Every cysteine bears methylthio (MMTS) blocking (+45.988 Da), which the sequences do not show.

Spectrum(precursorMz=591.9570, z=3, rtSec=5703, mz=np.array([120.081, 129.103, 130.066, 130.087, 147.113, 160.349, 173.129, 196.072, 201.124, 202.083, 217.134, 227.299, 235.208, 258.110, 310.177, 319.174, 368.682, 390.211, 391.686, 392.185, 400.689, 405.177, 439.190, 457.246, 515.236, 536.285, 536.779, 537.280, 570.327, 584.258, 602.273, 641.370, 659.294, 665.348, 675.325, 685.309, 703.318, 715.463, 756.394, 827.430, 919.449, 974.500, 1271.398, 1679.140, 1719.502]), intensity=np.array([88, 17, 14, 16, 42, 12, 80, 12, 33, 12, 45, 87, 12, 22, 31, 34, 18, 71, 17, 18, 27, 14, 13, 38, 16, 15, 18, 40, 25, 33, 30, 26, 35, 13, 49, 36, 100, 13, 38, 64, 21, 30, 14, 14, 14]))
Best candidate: DRWGSTPFADAIFYK
Match confidence: 0.99
Elemental formula: C84H116N20O23
Calculated mass: 1772.8522 Da
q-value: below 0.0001
Measured neutral mass: 1772.849 Da
Order not shown by the fragments: D1-G4
Fragment matches: imm. F at 120.081, y1-H2O+ at 129.103, y1-NH3+ at 130.087, y1+ at 147.113, int(ADA) at 258.110, y2+ at 310.177, b7-H2O++ at 391.686, b7++ at 400.689, int(FADA) at 405.177, y3+ at 457.246, b4+ at 515.236, y9++ at 536.285, y4+ at 570.327, b5-H2O+ at 584.258, b5+ at 602.273, y5+ at 641.370, a6+ at 675.325, b6-H2O+ at 685.309, b6+ at 703.318, y6+ at 756.394, y7+ at 827.430, y8+ at 974.500

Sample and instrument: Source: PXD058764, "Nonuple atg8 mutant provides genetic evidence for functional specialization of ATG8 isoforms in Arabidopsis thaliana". The sample was taken from Arabidopsis thaliana. The sample: strain: Col-0; material: seedlings, 7-day-old; extract: streptavidin pull-down of biotinylated proteins, on-bead trypsin digest. Digestion was done with trypsin. Acquisition: HCD on Orbitrap Exploris 480.